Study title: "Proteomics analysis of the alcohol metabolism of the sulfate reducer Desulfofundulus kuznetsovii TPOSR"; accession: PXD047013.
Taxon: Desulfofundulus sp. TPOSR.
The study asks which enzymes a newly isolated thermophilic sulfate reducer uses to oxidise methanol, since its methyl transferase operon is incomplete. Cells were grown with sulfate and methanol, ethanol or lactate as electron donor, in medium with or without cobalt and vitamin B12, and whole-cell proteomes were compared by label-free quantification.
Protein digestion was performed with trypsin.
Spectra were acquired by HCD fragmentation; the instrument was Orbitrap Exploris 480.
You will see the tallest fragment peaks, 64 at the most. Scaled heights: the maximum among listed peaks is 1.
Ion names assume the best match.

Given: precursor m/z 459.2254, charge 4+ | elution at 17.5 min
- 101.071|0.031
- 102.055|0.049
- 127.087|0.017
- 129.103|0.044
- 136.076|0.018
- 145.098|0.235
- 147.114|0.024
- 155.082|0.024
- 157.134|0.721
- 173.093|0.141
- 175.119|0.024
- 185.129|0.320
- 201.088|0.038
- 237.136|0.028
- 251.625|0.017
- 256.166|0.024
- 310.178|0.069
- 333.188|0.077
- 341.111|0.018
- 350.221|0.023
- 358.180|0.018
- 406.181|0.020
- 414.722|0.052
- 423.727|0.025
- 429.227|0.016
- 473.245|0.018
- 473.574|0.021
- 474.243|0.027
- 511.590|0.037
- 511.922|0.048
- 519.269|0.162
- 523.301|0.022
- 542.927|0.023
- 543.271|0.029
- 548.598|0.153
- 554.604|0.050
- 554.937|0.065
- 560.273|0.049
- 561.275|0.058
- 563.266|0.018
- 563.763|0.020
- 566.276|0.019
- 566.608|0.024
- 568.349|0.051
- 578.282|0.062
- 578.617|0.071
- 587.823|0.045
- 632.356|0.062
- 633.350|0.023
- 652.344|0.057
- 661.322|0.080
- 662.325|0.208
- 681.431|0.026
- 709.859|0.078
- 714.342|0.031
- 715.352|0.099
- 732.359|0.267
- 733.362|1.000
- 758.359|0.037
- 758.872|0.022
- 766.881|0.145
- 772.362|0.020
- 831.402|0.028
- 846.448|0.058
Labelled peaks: 175.12 -> y1 +R, 333.19 -> y3 +SA, 519.27 -> y4 +W, 632.36 -> y5 +L, 523.30 -> y8^2 +REK, 587.82 -> y9^2 +E, 652.34 -> y10^2 +E, 709.86 -> y11^2 +D, 473.57 -> y11^3, 766.88 -> y12^2 +N, 511.59 -> y12^3, 831.40 -> y13^2 +E, 554.60 -> y13^3, 578.28 -> y14^3 +A, 173.09 -> b2 +TA, 251.63 -> y4-NH3^2, 758.36 -> y12-NH3^2, 155.08 -> b2-H2O, 145.10 -> a2, 102.06 -> imm. E, 511.92 -> y12^3 13C, 554.94 -> y13^3 13C, 578.62 -> y14^3 13C
Proposed sequence: TAENDEEREKLWSAR, probability 99%
Mods: none; Chemical formula: C76H120N24O29; Error: +3.9 ppm; Bonds covered: 11 of 14; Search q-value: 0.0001; Source protein: Glycolate oxidase (SAMN02745219_02946, A0A1M6KQQ4); Neutral mass: 1832.872 Da
Probable co-eluting peptide: ALATSYYK/2 at m/z 458.74, with 147.11 -> y1, 185.13 -> b2, 256.17 -> b3, 310.18 -> y2, 473.25 -> y3, 560.27 -> y4, 661.32 -> y5, 732.36 -> y6